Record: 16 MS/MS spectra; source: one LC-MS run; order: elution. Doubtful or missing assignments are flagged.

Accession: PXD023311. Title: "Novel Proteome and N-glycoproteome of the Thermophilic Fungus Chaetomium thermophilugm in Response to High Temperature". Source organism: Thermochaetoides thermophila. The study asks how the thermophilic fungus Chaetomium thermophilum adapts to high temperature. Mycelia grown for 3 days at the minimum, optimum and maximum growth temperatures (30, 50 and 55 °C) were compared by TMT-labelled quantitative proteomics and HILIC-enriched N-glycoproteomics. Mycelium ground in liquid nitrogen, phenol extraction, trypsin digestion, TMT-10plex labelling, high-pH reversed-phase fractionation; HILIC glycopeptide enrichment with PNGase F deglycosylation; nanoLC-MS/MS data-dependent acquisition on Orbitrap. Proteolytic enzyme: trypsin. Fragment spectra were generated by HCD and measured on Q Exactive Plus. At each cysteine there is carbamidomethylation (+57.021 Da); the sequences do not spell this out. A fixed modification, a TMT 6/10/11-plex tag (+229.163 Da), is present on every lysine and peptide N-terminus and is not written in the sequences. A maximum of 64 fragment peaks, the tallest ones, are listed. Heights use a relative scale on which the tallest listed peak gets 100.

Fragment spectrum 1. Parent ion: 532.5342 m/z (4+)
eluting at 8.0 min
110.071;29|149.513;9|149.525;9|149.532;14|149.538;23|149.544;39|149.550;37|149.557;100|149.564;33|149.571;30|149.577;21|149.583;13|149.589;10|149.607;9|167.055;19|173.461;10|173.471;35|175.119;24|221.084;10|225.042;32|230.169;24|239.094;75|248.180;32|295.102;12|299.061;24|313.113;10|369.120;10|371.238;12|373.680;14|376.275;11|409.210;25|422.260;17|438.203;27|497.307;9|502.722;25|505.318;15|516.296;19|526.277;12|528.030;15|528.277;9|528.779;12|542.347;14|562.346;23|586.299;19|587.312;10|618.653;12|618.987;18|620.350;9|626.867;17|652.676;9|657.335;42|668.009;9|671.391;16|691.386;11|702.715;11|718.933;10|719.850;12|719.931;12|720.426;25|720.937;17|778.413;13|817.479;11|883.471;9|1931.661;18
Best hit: unidentified

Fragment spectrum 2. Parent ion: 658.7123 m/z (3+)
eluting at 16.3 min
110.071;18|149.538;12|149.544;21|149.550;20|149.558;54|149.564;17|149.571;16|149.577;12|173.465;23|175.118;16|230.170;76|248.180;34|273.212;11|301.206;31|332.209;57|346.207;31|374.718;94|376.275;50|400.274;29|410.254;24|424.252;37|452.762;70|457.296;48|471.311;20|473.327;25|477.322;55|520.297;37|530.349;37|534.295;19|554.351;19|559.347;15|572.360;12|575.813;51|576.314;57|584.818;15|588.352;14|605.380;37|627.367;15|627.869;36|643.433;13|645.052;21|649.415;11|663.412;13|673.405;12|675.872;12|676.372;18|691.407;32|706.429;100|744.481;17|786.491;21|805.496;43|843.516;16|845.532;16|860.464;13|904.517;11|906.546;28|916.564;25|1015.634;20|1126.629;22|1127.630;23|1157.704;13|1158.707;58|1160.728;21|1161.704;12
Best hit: LNPHGVGYTVTQTK as its M+1 isotope, probability 0.99
Modified residues: only the fixed ones
Backbone bonds with an ion: 12 of 13
Peak labels:
y4: 706.429
b5(2+): 374.718
whole tag: 230.170
b7(2+): 452.762
b9-H2O(2+) M+1: 576.314
y2: 477.322
b9-H2O(2+): 575.813
y1: 376.275
b2: 457.296
y5: 805.496
y3: 605.380
b6(2+): 424.252
b4: 691.407
b4(2+): 346.207
y6: 906.546
y8 M+1: 1127.630
y8: 1126.629
b8(2+): 534.295
b3: 554.351
b11-H2O(2+) M+1: 676.372
imm. H: 110.071
b9(2+): 584.818
y3-NH3: 588.352
a4: 663.412
b11-H2O(2+): 675.872
b7: 904.517

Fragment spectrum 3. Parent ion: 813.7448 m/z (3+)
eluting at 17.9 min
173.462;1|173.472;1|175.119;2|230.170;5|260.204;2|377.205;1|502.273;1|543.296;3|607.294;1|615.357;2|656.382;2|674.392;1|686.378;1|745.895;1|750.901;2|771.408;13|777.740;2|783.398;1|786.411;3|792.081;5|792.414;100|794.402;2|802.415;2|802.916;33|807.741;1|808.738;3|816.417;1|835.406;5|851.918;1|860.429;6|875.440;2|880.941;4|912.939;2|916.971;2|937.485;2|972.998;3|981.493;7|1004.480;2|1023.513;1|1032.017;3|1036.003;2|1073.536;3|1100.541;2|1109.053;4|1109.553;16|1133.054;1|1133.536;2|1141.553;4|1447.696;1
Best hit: M(ox)TEIN(deam)NKEEMELAQAGR, probability 0.99
Modified residues: oxidation on M1 and deamidation on N5
Backbone bonds with an ion: 11 of 16
Peak labels:
prec-CH4SO(3+): 792.414
y12(2+): 802.916
b5-CH4SO: 771.408
y15(2+): 981.493
y13(2+): 860.429
whole tag: 230.170
b5: 835.406
y16(2+): 1032.017
b3-CH4SO: 543.296
y8: 875.440
y14(2+): 916.971
y6: 615.357
y12-NH3(2+): 794.402
b4-CH4SO: 656.382
y9: 1004.480
y1: 175.119
b11(2+): 912.939
prec-H2O(3+): 807.741
y11(2+): 745.895
b3: 607.294
b1: 377.205
y5: 502.273
b16(2+): 1133.054
y13-NH3(2+): 851.918

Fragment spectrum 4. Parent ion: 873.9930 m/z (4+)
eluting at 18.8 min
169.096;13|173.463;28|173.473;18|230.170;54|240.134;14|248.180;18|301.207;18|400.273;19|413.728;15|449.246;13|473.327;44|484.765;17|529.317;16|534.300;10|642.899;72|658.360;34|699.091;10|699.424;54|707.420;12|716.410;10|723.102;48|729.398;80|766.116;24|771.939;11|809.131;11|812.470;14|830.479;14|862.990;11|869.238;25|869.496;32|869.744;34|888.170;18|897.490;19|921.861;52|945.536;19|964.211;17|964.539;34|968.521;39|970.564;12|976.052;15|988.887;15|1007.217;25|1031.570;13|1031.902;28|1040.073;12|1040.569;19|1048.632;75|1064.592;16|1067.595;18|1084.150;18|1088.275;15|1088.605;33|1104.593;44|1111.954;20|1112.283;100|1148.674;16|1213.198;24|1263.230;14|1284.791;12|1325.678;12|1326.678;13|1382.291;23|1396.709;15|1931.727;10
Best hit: AVEEAPAAVEEAPKVEEPKVEEPK as its M+1 isotope, probability 0.99
Modified residues: only the fixed ones
Backbone bonds with an ion: 17 of 23
Peak labels:
b5: 729.398
y12(2+): 1048.632
y7(2+): 642.899
whole tag: 230.170
y12(3+): 699.424
y19(3+): 921.861
y13(3+): 723.102
b17(2+): 1104.593
y2: 473.327
b8: 968.521
prec-NH3(4+) M+1: 869.744
b4: 658.360
b21(3+) M+1: 964.539
prec-NH3(4+): 869.496
y22(3+) M+1: 1031.902
b22(3+): 1007.217
prec-H2O(4+): 869.238
y15(2+): 1213.198
y14(3+): 766.116
y19(2+): 1382.291
b2: 400.273
y20(3+): 945.536
b7: 897.490
b16(2+) M+1: 1040.569
y13(2+): 1084.150
b1: 301.207
b19(3+): 888.170
b9: 1067.595
b21(3+): 964.211
y14(2+): 1148.674
b3: 529.317
y23(3+): 1064.592
b12: 1396.709
y5: 830.479
internal APA: 240.134
y5-H2O: 812.470
y22(3+): 1031.570
b11 M+1: 1326.678
internal AP: 169.096
y7: 1284.791
y8(2+): 707.420
b11: 1325.678
b16(2+): 1040.073
y9(2+): 771.939
y15(3+): 809.131

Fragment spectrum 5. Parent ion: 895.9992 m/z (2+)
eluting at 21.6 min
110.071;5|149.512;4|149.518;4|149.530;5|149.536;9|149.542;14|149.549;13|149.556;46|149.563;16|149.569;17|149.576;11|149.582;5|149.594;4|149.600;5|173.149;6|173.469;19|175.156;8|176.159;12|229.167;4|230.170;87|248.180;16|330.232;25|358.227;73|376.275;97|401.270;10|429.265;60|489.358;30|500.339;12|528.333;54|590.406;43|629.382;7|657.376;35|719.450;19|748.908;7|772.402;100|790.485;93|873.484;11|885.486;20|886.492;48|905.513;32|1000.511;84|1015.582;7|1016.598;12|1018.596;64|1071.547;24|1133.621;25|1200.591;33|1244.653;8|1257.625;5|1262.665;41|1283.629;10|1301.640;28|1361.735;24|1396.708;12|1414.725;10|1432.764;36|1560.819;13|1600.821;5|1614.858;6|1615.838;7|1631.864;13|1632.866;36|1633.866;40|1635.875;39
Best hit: QAVEDLDAETIK as its M+1 isotope, probability 0.99
Modified residues: only the fixed ones
Backbone bonds with an ion: 11 of 11
Peak labels:
b5: 772.402
y1: 376.275
y5: 790.485
whole tag: 230.170
b7: 1000.511
b1: 358.227
y7: 1018.596
b2: 429.265
b3: 528.333
prec-H2O(2+): 886.492
y3: 590.406
y9: 1262.665
y11: 1432.764
b4: 657.376
b9: 1200.591
y6: 905.513
y2: 489.358
b10: 1301.640
a1: 330.232
y8: 1133.621
b8: 1071.547
y10: 1361.735
b6: 885.486
y4: 719.450
b11-H2O: 1396.708
a3: 500.339
b10-H2O: 1283.629
b11: 1414.725
a2: 401.270
y9-H2O: 1244.653
a4: 629.382

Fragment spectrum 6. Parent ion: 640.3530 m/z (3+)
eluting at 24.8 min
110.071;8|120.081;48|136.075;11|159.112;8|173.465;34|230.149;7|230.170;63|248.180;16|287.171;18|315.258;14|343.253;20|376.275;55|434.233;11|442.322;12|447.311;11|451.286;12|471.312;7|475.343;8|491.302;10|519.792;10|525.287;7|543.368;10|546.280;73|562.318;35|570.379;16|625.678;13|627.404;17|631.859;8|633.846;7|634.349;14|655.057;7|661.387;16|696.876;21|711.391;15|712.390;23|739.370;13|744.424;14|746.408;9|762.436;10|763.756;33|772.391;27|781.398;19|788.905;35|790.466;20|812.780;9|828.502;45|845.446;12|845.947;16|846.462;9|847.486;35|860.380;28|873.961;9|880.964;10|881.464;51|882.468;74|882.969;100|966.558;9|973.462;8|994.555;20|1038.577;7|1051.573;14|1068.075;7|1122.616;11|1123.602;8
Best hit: unassigned

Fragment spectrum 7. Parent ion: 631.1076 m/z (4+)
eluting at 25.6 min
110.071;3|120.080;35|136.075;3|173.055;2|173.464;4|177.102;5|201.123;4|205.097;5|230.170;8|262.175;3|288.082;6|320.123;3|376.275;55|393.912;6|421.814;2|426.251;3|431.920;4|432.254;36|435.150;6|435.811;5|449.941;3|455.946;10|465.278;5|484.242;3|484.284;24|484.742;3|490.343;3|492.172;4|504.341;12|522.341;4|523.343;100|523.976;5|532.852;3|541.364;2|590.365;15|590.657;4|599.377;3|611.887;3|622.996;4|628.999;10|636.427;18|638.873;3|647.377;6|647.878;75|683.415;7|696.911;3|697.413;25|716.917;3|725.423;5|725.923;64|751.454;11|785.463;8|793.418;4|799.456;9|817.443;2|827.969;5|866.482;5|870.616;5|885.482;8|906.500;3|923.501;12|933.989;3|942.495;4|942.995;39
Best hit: KLGIHGDDVGFGDDLFK as its M+1 isotope, probability 0.99
Modified residues: only the fixed ones
Backbone bonds with an ion: 13 of 16
Peak labels:
y2: 523.343
b8(2+): 647.878
b10(2+): 725.923
y1: 376.275
b14(2+): 942.995
b8(3+): 432.254
imm. F: 120.080
b9(2+): 697.413
b10(3+): 484.284
y3: 636.427
b7(2+): 590.365
y6: 923.501
b5(2+): 504.341
y4: 751.454
b14(3+): 628.999
b11(2+): 799.456
whole tag: 230.170
b13(2+): 885.482
b7(3+): 393.912
internal GDD: 288.082
internal FGDD: 435.150
y5: 866.482
b4(2+): 435.811
internal GF: 205.097
b9(3+): 465.278
b12(2+): 827.969
b4: 870.616
internal GF-CO: 177.102
b13(3+): 590.657
b14-H2O(2+): 933.989
imm. H: 110.071
internal FGD: 320.123
b6(2+): 532.852
b8-H2O(2+): 638.873
y2(2+): 262.175
b10-H2O(2+): 716.917
internal GD: 173.055

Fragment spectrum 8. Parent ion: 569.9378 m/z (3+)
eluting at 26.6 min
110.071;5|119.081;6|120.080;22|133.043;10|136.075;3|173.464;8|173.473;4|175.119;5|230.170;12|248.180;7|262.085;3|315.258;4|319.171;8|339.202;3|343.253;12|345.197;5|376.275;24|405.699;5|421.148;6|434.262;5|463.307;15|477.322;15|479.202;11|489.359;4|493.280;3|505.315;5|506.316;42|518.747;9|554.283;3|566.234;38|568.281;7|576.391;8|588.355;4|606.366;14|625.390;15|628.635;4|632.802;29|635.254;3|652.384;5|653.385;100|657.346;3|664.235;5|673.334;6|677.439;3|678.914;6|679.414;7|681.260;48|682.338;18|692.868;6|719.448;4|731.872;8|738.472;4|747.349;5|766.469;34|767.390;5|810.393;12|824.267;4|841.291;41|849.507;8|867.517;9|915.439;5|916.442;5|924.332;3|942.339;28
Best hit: LYFITCN(deam)SCGSR, probability 0.99
Modified residues: deamidation on N7
Backbone bonds with an ion: 10 of 11
Peak labels:
b3: 653.385
y6: 681.260
b2: 506.316
y7: 841.291
y5: 566.234
b4: 766.469
y8: 942.339
imm. F: 120.080
a3: 625.390
b1: 343.253
whole tag: 230.170
y4: 479.202
imm. C(cam): 133.043
b5: 867.517
y3: 319.171
b5-H2O: 849.507
y7(2+): 421.148
y1: 175.119
y6-NH3: 664.235
a4: 738.472
y7-NH3: 824.267
a1: 315.258
y8-H2O: 924.332
internal TC: 262.085
imm. Y: 136.075

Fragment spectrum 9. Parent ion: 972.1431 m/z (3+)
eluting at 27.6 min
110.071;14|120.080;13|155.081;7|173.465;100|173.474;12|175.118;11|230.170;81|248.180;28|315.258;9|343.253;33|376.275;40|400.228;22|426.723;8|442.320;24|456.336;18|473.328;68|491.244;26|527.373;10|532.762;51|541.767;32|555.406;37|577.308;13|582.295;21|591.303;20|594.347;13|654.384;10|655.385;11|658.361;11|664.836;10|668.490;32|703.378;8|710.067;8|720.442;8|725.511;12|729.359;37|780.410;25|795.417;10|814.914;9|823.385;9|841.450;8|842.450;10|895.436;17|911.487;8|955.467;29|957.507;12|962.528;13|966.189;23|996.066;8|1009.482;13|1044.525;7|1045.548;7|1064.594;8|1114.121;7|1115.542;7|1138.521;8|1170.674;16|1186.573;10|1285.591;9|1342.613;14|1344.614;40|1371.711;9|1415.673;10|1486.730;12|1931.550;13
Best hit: IEEGHGETVFEIGFENN(deam)GESMK as its M+2 isotope, probability 0.90
Modified residues: deamidation on N17
Backbone bonds with an ion: 17 of 21
Peak labels:
whole tag: 230.170
b8-H2O(2+): 532.762
y1: 376.275
b11(2+): 729.359
b1: 343.253
b8(2+): 541.767
b7(2+): 491.244
y5: 780.410
b9-H2O(2+): 582.295
b9(2+): 591.303
y6: 895.436
imm. H: 110.071
y10: 1342.613
y3: 594.347
y7: 1009.482
imm. F: 120.080
b4: 658.361
b10(2+): 664.836
b5: 795.417
a1: 315.258
y9: 1285.591
y8: 1138.521
b6(2+): 426.723

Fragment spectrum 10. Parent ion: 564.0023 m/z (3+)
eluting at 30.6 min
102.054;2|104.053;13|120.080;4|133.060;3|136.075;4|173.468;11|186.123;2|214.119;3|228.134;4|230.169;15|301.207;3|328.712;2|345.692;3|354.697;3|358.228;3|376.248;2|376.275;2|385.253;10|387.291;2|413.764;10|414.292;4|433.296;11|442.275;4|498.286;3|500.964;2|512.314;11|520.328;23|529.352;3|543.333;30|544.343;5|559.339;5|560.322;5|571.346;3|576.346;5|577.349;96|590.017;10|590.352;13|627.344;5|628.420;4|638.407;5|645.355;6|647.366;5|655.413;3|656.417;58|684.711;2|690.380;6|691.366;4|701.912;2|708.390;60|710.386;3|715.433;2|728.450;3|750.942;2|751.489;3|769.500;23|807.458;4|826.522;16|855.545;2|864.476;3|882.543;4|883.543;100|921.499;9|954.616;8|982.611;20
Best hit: not identified

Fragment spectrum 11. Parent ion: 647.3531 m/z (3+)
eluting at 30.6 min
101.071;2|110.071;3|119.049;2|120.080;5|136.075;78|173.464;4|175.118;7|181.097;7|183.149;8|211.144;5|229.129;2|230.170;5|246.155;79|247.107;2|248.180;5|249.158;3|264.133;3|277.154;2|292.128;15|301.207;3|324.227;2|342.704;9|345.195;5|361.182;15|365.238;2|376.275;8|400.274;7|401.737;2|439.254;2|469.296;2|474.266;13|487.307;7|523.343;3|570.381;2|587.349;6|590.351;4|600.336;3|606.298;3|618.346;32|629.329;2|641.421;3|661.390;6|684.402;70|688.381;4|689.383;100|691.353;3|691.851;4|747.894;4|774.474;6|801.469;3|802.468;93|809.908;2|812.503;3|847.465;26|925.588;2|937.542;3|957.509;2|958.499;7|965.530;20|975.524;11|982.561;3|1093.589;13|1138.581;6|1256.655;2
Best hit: AVSMALYQYPILN(deam)AR, probability 0.99
Modified residues: deamidation on N13
Backbone bonds with an ion: 14 of 14
Peak labels:
b5: 689.383
b6: 802.468
y2: 246.155
imm. Y: 136.075
y6: 684.402
b4: 618.346
y7: 847.465
b7: 965.530
y3: 361.182
internal YQ: 292.128
b8: 1093.589
y4: 474.266
y8: 975.524
y6(2+): 342.704
internal PI-CO: 183.149
y8-NH3: 958.499
y1: 175.118
b3: 487.307
y3(2+): 181.097
b2: 400.274
a5: 661.390
a6: 774.474
y5: 587.349
y9: 1138.581
internal PI: 211.144
whole tag: 230.170
a4: 590.351
b4-H2O: 600.336
internal YQ-CO: 264.133
internal LY-CO: 249.158
a7: 937.542
b1: 301.207
y2-NH3: 229.129
imm. Q: 101.071
internal PILN(deam): 439.254
b9: 1256.655
internal LY: 277.154
b3-H2O: 469.296
internal PIL: 324.227

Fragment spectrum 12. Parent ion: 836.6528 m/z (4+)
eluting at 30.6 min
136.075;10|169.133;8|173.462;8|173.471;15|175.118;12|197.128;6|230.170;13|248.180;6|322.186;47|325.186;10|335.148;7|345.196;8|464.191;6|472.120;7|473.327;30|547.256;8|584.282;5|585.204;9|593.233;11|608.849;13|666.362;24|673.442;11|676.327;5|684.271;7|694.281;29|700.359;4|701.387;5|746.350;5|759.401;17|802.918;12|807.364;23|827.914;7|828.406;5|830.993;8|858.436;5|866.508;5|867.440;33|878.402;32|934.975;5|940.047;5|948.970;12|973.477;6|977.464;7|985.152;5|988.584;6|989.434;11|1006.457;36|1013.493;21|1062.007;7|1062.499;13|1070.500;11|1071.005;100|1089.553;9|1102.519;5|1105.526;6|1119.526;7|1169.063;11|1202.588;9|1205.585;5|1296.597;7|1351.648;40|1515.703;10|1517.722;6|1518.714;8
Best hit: DSDQALKDWSEYEDPVQALTEECR as its M+1 isotope, probability 0.99
Modified residues: only the fixed ones
Backbone bonds with an ion: 20 of 23
Peak labels:
b14(2+): 1071.005
y8: 1006.457
b11(2+): 867.440
y7: 878.402
y5: 694.281
b8(2+): 666.362
y6: 807.364
b13(2+): 1013.493
b9(2+): 759.401
b7(2+): 608.849
b14-NH3(2+): 1062.499
whole tag: 230.170
b10(2+): 802.918
y1: 175.118
b12(2+): 948.970
b16(2+): 1169.063
y4: 593.233
y8-NH3: 989.434
imm. Y: 136.075
internal PVQ: 325.186
y10: 1202.588
b1: 345.196
internal PV-CO: 169.133
b3: 547.256
y2: 335.148
b14-H2O(2+): 1062.007
b15(2+): 1119.526
y3: 464.191
internal PV: 197.128
y9: 1105.526
b11-H2O(2+): 858.436
b5: 746.350

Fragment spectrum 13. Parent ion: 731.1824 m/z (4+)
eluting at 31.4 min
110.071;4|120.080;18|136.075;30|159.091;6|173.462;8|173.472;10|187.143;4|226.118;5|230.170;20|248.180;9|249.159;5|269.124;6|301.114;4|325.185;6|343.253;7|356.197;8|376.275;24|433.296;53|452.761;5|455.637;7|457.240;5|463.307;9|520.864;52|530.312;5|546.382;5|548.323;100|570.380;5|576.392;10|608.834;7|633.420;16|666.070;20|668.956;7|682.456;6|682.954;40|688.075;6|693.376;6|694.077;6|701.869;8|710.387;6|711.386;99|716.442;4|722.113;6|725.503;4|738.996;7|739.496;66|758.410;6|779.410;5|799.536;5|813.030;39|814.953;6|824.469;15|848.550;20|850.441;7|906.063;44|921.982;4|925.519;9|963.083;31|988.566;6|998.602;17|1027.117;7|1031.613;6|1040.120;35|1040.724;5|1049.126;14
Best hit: LVQIKPQVLFADNATLYN(deam)GK as its M+1 isotope, probability 0.90
Modified residues: deamidation on N18
Backbone bonds with an ion: 16 of 19
Peak labels:
y3: 548.323
y4: 711.386
b9(2+): 739.496
y2: 433.296
b5(2+): 520.864
b12(2+): 906.063
b8(2+): 682.954
b10(2+): 813.030
b15-H2O(2+): 1040.120
b13(2+): 963.083
imm. Y: 136.075
y1: 376.275
b11(2+): 848.550
whole tag: 230.170
imm. F: 120.080
b14(2+): 998.602
b7(2+): 633.420
y5: 824.469
b15(2+): 1049.126
y6: 925.519
y4(2+): 356.197
b1: 343.253
y4-H2O: 693.376
internal PQV: 325.185
y3-H2O: 530.312
b5: 1040.724
internal PQ: 226.118
b3: 570.380
internal ADN: 301.114

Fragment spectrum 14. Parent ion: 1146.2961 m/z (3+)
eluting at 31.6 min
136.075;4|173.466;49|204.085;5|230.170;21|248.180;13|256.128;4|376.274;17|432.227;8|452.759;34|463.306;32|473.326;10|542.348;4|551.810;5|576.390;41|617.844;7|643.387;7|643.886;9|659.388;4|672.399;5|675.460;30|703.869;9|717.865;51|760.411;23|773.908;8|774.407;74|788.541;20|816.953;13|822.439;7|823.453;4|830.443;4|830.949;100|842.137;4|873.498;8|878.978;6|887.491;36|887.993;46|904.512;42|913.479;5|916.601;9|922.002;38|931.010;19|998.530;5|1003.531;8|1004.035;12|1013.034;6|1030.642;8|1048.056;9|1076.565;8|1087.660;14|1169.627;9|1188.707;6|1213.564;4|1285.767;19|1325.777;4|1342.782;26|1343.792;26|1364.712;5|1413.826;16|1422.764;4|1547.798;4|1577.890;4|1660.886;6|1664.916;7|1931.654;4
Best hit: SDKDPTNW(diox)LLISYAGPTGNQLVLSK, probability 0.85 / none of these, probability 0.15
Modified residues: dioxidation on W8
Backbone bonds with an ion: 20 of 24
Peak labels:
b10(2+): 830.949
b9(2+): 774.407
b8(2+): 717.865
b11(2+) M+1: 887.993
b4: 904.512
y3: 576.390
b12-H2O(2+): 922.002
b11(2+): 887.491
b4(2+): 452.759
y2: 463.306
y4: 675.460
y11 M+1: 1343.792
y11: 1342.782
whole tag: 230.170
y5: 788.541
b12(2+): 931.010
y10: 1285.767
y1: 376.274
y12: 1413.826
y8: 1087.660
b13-NH3(2+): 1004.035
y10(2+) M+1: 643.886
b14(2+): 1048.056
y6: 916.601
b13-H2O(2+): 1003.531
b2: 432.227
b15(2+): 1076.565
y7: 1030.642
y10(2+): 643.387
b10-NH3(2+): 822.439
b10: 1660.886
y9: 1188.707
b11-NH3(2+): 878.978
b6(2+): 551.810
imm. Y: 136.075
b9: 1547.798
internal GPT: 256.128
y14-H2O(2+): 823.453

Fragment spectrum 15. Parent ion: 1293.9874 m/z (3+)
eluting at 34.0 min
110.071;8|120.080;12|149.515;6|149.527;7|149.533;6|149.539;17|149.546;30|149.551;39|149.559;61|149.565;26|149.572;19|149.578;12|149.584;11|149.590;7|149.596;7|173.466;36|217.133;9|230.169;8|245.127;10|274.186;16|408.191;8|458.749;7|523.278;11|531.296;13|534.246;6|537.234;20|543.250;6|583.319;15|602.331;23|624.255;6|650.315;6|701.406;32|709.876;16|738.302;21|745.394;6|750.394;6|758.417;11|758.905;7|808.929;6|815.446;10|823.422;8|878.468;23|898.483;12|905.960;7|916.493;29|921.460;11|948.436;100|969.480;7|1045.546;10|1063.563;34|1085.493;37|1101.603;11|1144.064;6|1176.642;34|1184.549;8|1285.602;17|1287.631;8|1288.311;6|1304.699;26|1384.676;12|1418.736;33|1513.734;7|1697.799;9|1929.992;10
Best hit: ATEAVGGTFIQNPFYELLGQQVTVHPIGGACMSR as its M+2 isotope, probability 0.98
Modified residues: only the fixed ones
Backbone bonds with an ion: 19 of 33
Peak labels:
y9: 948.436
y10: 1085.493
b9: 1063.563
b10: 1176.642
b12: 1418.736
b5: 701.406
b8: 916.493
b11: 1304.699
b4: 602.331
y7: 738.302
internal PFYE: 537.234
y12: 1285.602
b3: 531.296
y13: 1384.676
imm. F: 120.080
b8-H2O: 898.483
b6: 758.417
y2-NH3: 245.127
b9-H2O: 1045.546
b7: 815.446
y16: 1697.799
imm. H: 110.071
whole tag: 230.169
y23(2+): 1287.631
internal PFY: 408.191
y11: 1184.549
y17(2+): 905.960
internal PFYEL: 650.315
y5: 624.255
y10(2+): 543.250
y10-H2O(2+): 534.246

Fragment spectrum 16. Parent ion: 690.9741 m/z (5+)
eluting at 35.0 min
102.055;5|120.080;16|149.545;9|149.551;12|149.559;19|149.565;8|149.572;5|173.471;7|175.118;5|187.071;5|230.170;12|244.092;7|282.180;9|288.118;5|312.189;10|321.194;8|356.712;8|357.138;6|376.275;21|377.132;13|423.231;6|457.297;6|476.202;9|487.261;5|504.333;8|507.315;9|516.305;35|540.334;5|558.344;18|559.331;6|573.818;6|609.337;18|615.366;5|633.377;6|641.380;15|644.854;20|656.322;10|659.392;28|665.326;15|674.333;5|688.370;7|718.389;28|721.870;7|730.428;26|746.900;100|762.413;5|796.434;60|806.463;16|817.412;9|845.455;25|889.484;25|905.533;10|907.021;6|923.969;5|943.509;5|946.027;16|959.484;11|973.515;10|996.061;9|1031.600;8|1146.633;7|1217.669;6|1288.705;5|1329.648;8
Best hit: IGGTTADQSDATIVLSVVGFAADGEALKER as its M+1 isotope, probability 0.99
Modified residues: only the fixed ones
Backbone bonds with an ion: 16 of 29
Peak labels:
y12(2+): 746.900
y13(2+): 796.434
y7(2+): 516.305
b5: 659.392
y11(2+): 718.389
b6: 730.428
b7: 845.455
y15(2+): 889.484
y10(2+): 644.854
b4: 558.344
y9(2+): 609.337
imm. F: 120.080
y16(2+): 946.027
b5-H2O: 641.380
whole tag: 230.170
b8: 973.515
y7: 1031.600
b12-H2O: 1329.648
internal DQ: 244.092
y8: 1146.633
y9: 1217.669
y8(2+): 573.818
b3: 457.297
internal TAD: 288.118
imm. E: 102.055
y10: 1288.705
b4-H2O: 540.334
y1: 175.118
internal AD: 187.071